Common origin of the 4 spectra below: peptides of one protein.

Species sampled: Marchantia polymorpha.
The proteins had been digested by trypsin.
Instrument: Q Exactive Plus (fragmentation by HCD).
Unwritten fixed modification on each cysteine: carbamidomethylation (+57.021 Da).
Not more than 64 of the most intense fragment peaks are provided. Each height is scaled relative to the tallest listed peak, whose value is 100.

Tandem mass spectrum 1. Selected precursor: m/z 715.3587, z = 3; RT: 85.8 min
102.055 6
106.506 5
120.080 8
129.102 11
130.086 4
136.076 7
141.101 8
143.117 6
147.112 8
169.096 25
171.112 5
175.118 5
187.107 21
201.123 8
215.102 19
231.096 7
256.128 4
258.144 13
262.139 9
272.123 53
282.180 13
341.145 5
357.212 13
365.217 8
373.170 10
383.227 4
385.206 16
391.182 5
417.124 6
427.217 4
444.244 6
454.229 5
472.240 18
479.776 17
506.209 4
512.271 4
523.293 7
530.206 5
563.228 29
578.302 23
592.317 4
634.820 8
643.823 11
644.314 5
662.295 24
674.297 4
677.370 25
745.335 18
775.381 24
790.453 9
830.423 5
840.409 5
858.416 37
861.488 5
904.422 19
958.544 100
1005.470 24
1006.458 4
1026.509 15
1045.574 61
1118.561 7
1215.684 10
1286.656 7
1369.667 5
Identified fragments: {"imm(E)": 102.055, "y1-H2O": 129.102, "y1-NH3": 130.086, "y1": 147.112, "y2": 262.139, "int VGD": 272.123, "int AIP": 282.180, "int KLD": 357.212, "b7(2+)": 373.170, "int PALT": 383.227, "int IVGD": 385.206, "y3": 391.182, "int DDDA": 417.124, "b4-NH3": 427.217, "b4": 444.244, "int KLDD": 472.240, "y4": 506.209, "int PALTE": 512.271, "y5": 563.228, "y12-H2O(2+)": 634.820, "y12(2+)": 643.823, "y6": 662.295, "b6": 674.297, "b7": 745.335, "y7": 775.381, "a8": 830.423, "b8-H2O": 840.409, "b8": 858.416, "y8": 904.422, "y9": 1005.470, "b10": 1026.509, "y10": 1118.561, "y12": 1286.656, "b13": 1369.667}
Plausible peptides: {"SKLDDDAIPALTEIVGDEDK": 0.99}

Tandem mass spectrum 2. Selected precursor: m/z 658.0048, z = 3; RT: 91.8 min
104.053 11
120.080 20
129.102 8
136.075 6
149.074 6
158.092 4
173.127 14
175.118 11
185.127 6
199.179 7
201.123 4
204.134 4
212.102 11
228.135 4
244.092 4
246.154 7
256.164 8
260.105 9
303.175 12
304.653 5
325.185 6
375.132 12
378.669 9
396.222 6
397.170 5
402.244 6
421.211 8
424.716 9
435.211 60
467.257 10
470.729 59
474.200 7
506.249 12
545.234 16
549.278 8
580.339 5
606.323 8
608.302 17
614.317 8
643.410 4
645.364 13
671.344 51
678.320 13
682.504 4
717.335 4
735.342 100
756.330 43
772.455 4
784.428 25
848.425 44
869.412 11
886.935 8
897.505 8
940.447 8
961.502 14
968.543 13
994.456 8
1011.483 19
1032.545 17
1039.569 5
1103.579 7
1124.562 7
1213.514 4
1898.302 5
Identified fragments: {"imm(M)": 104.053, "y1-NH3": 158.092, "y1": 175.118, "int LA": 185.127, "int PN": 212.102, "int NL": 228.135, "int QD": 244.092, "y2": 246.154, "int LAA": 256.164, "b2": 260.105, "y3": 303.175, "int PNL": 325.185, "b3": 375.132, "int APNL": 396.222, "y4": 402.244, "y8(2+)": 424.716, "int PNLAA": 467.257, "b4": 474.200, "b5": 545.234, "y5": 549.278, "int PNLAAL": 580.339, "y18(3+)": 614.317, "y7-CH4SO": 671.344, "y6": 678.320, "y7-H2O": 717.335, "y7": 735.342, "b7": 756.330, "y8-CH4SO": 784.428, "y8": 848.425, "b8": 869.412, "y9-CH4SO": 897.505, "b9": 940.447, "y9": 961.502, "y10-CH4SO": 968.543, "b10-NH3": 994.456, "b10": 1011.483, "y10": 1032.545, "y11": 1103.579, "b11": 1124.562}
Plausible peptides: {"MQDVAPNLAALIGEM[Oxidation]VGAR": 0.99}

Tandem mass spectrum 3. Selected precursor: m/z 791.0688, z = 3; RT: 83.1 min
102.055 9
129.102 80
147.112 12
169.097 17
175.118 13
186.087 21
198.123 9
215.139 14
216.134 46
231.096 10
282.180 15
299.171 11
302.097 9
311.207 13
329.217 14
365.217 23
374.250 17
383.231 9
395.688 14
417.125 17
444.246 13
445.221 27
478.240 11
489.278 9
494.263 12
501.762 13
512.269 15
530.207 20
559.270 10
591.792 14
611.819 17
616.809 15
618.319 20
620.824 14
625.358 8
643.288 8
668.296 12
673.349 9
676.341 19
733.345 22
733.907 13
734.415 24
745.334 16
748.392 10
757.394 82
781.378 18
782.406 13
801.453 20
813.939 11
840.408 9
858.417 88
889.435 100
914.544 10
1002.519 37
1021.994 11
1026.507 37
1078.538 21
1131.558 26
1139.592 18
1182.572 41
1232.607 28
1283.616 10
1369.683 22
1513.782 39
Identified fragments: {"imm(E)": 102.055, "int PA": 169.097, "y1": 175.118, "b2-H2O": 198.123, "int LT": 215.139, "b2": 216.134, "int TE": 231.096, "int AIP": 282.180, "int DDA": 302.097, "b3-H2O": 311.207, "b3": 329.217, "y3": 374.250, "y7(2+)": 395.688, "int DDDA": 417.125, "b4": 444.246, "y8(2+)": 445.221, "b9(2+)": 478.240, "y4": 489.278, "y9(2+)": 501.762, "int PALTE": 512.269, "b5": 559.270, "b12-H2O(2+)": 611.819, "y11(2+)": 616.809, "y5": 618.319, "b12(2+)": 620.824, "int PALTEI": 625.358, "y12(2+)": 673.349, "b13-H2O(2+)": 676.341, "y6": 733.345, "b7": 745.334, "y14-H2O(2+)": 748.392, "y14(2+)": 757.394, "y15(2+)": 813.939, "b8-H2O": 840.408, "b8": 858.417, "y8": 889.435, "y9": 1002.519, "y19(2+)": 1021.994, "b10": 1026.507, "y20(2+)": 1078.538, "y10": 1131.558, "b11": 1139.592, "y11": 1232.607, "b13": 1369.683, "y14": 1513.782}
Plausible peptides: {"SKLDDDAIPALTEIVGDEDKAR": 0.99}

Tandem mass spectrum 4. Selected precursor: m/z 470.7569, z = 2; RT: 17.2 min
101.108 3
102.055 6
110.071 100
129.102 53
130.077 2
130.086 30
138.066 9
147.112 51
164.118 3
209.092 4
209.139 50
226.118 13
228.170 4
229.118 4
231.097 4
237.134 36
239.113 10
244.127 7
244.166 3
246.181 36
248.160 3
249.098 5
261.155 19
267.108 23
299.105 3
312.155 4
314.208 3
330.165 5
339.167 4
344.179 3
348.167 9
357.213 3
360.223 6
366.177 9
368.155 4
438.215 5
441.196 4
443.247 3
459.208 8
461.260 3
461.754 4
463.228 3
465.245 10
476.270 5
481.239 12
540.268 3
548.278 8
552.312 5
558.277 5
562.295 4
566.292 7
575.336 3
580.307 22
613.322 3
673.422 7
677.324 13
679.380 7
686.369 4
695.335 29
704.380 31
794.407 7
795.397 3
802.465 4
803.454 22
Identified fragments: {"imm(K)": 101.108, "imm(E)": 102.055, "imm(H)": 110.071, "y1-H2O": 129.102, "y1-NH3": 130.086, "y1": 147.112, "a2": 209.139, "y2-H2O": 228.170, "int VE": 229.118, "int TE": 231.097, "b2": 237.134, "y2": 246.181, "int EVT-H2O": 312.155, "int EVT": 330.165, "b6-H2O(2+)": 339.167, "y6-NH3(2+)": 344.179, "b6(2+)": 348.167, "y3-H2O": 357.213, "b3": 366.177, "int EVTE": 459.208, "precursor-H2O(2+)": 461.754, "b4": 465.245, "y4": 476.270, "b5-H2O": 548.278, "b5": 566.292, "y5": 575.336, "b6-H2O": 677.324, "y6-H2O": 686.369, "b6": 695.335, "y6": 704.380, "b7": 794.407, "y7": 803.454}
Plausible peptides: {"HVEVTEVK": 0.99}
Probably mixed in: HETLVVNK, charge 2, m/z 470.27; its peaks: y2 261.155, b2 267.108, y3 360.223, b3 368.155, b4 481.239, b5 580.307, y6 673.422, b6 679.380, y7 802.465

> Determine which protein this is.
Nucleolar protein 56 (AXG93_2415s1090, A0A176VUP9).

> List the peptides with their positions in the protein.
SKLDDDAIPALTEIVGDEDK (268-287), SKLDDDAIPALTEIVGDEDKAR (268-289), MQDVAPNLAALIGEMVGAR (336-354), HVEVTEVK (587-594).

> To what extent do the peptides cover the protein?
The protein has 618 residues and they cover 49 of them (8%).